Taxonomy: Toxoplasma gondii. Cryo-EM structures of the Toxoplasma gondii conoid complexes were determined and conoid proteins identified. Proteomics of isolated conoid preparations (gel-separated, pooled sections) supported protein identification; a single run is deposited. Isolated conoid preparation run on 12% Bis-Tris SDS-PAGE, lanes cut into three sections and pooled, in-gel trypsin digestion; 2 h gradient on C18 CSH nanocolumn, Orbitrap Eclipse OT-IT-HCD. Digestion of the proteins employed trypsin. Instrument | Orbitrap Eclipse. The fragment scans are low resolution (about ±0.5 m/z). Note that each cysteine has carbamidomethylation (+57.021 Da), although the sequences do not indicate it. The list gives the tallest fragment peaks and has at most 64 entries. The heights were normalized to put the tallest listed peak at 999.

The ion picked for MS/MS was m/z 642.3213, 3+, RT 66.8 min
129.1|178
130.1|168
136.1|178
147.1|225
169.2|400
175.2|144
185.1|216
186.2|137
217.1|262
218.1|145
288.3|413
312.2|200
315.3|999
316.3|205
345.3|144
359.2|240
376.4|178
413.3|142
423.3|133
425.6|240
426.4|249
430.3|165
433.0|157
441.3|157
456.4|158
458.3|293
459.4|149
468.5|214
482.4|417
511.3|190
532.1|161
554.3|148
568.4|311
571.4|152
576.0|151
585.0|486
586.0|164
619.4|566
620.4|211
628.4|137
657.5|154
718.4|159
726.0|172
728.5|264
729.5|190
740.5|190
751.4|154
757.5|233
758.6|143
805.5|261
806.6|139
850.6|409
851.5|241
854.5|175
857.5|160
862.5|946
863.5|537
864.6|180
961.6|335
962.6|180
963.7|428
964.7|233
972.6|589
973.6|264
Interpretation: IMNVIGEPVDECGPVPAK
Probability correct: 99%
Mods: only the fixed ones | Molecular formula: C83H137N21O27S2 | Monoisotopic mass: 1923.9434 Da | Share of listed intensity explained: 36% | Cleavages seen: 13 of 17 | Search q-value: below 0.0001 | Source protein: ATP synthase subunit beta (ATPB, A0A125YYY5) | Measured neutral mass: 1923.942 Da | Residues whose order the peaks leave open: I1-N3, P14-V15, P16-A17
What each peak is: 315.3 = y3, 972.6 = y9, 585.0 = y11²⁺, 568.4 = y6, 458.3 = b4, 728.5 = y7, 973.6 = y9 iso1, 217.1 = a2, 359.2 = b3, 757.5 = b7, 147.1 = y1, 468.5 = b9-H2O²⁺, 511.3 = y5, 129.1 = y1-H2O, 854.5 = b8, 430.3 = a4, 857.5 = y8, 441.3 = b4-NH3, 571.4 = b5, 758.6 = b7 iso1, 628.4 = b6